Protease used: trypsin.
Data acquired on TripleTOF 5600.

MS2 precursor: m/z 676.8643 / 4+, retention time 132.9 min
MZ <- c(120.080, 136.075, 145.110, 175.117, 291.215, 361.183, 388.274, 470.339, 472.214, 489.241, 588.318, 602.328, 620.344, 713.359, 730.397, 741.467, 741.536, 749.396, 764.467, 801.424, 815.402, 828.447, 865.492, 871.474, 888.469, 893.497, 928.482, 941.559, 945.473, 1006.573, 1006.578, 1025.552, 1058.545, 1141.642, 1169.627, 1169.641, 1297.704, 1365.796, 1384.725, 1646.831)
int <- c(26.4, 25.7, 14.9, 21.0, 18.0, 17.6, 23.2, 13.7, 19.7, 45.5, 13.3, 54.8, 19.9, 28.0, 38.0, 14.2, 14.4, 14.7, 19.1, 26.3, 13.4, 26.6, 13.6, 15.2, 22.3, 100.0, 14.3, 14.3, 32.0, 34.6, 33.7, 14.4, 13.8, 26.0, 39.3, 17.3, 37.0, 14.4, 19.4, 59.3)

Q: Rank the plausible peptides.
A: [iTRAQ4plex]-EAFK[iTRAQ4plex]EIYQSFDLGSAQLQADR
Assignment confidence: highly likely
Alternatives: none in contention

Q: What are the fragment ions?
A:
y1 +R: 175.117
y3 +AD: 361.183
y4 +Q: 489.241
y5 +L: 602.328
y6 +Q: 730.397
y7 +A: 801.424
y8 +S: 888.469
y9 +G: 945.473
y10 +L: 1058.545
b4: 764.467
b5 +E: 893.497
b6 +I: 1006.578
b7 +Y: 1169.641
b8 +Q: 1297.704
b9 +S: 1384.725
b11 +FD: 1646.831
y4-NH3: 472.214
y6-NH3: 713.359
b11-NH3++: 815.402
a7: 1141.642
imm(F): 120.080
imm(Y): 136.075
whole tag: 145.110

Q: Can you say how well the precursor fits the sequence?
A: Theoretical m/z = 676.8510, thus error = +19.7 ppm.

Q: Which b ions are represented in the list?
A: b4, b5, b6, b7, b8, b9 and b11.